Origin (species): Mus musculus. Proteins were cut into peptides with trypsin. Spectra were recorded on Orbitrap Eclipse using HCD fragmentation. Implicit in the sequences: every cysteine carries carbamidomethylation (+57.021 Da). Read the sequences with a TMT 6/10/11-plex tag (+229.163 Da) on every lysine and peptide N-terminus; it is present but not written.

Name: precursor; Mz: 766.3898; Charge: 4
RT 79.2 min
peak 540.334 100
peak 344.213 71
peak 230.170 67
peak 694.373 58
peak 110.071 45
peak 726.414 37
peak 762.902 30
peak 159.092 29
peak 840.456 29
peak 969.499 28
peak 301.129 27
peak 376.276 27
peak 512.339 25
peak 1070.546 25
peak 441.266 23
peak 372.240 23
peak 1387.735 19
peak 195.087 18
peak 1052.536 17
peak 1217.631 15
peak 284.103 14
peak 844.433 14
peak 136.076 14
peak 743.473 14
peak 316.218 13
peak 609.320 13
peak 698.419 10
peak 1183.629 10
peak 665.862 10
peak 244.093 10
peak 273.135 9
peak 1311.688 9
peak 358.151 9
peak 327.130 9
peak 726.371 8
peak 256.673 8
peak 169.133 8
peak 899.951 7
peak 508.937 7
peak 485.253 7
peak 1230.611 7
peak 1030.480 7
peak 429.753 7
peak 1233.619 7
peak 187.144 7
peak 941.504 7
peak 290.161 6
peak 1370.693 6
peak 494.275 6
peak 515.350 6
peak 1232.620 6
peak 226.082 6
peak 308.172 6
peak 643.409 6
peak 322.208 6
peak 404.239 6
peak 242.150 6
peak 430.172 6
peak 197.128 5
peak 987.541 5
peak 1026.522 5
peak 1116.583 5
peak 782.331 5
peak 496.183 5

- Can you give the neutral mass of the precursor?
  From (m/z − 1.00728) × 4 we get 3061.530 Da.

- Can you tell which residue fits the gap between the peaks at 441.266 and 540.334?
  They sit 99.068 apart, and that matches valine (V) (residue mass 99.068).

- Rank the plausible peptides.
  #1 NPVWNETLQYHGITEEDM[Oxidation]QRK, very strong

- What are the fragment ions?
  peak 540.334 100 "b3"
peak 344.213 71 "b1"
peak 230.170 67 "whole tag"
peak 694.373 58 "y10-CH4SO^2"
peak 110.071 45 "imm(H)"
peak 726.414 37 "b4"
peak 762.902 30 "none"
peak 159.092 29 "imm(W)"
peak 840.456 29 "b5"
peak 969.499 28 "b6"
peak 301.129 27 "internal-WN"
peak 376.276 27 "y1"
peak 512.339 25 "a3"
peak 1070.546 25 "b7"
peak 441.266 23 "b2"
peak 372.240 23 "y4-CH4SO^2"
peak 1387.735 19 "y10-CH4SO"
peak 195.087 18 "internal-HG"
peak 1052.536 17 "b7-H2O"
peak 1217.631 15 "y8-CH4SO"
peak 284.103 14 "none"
peak 844.433 14 "none"
peak 136.076 14 "imm(Y)"
peak 743.473 14 "y4-CH4SO"
peak 316.218 13 "a1"
peak 609.320 13 "none"
peak 698.419 10 "a4"
peak 1183.629 10 "b8"
peak 665.862 10 "none"
peak 244.093 10 "internal-NE"
peak 273.135 9 "internal-WN-CO"
peak 1311.688 9 "b9"
peak 358.151 9 "internal-YHG"
peak 327.130 9 "none"
peak 726.371 8 "y10^2"
peak 256.673 8 "none"
peak 169.133 8 "internal-PV-CO"
peak 899.951 7 "none"
peak 508.937 7 "none"
peak 485.253 7 "none"
peak 1230.611 7 "none"
peak 1030.480 7 "none"
peak 429.753 7 "none"
peak 1233.619 7 "none"
peak 187.144 7 "none"
peak 941.504 7 "a6"
peak 290.161 6 "none"
peak 1370.693 6 "none"
peak 494.275 6 "none"
peak 515.350 6 "y2-NH3"
peak 1232.620 6 "none"
peak 226.082 6 "internal-NE-H2O"
peak 308.172 6 "y5^3"
peak 643.409 6 "y3-NH3"
peak 322.208 6 "y3-NH3^2"
peak 404.239 6 "y4^2"
peak 242.150 6 "internal-LQ"
peak 430.172 6 "internal-WNE"
peak 197.128 5 "internal-PV"
peak 987.541 5 "y6-CH4SO"
peak 1026.522 5 "none"
peak 1116.583 5 "y7-CH4SO"
peak 782.331 5 "none"
peak 496.183 5 "none"

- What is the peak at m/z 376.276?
  That's y1 at m/z 376.276, in other words the last residue (K), charge 1+.

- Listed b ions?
  b1, b2, b3, b4, b5, b6, b7, b8 and b9.

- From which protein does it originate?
  Rabphilin-3A (Rph3a, P47708), residues 443 to 463.

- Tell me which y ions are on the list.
  y1, y4, y5 and y10.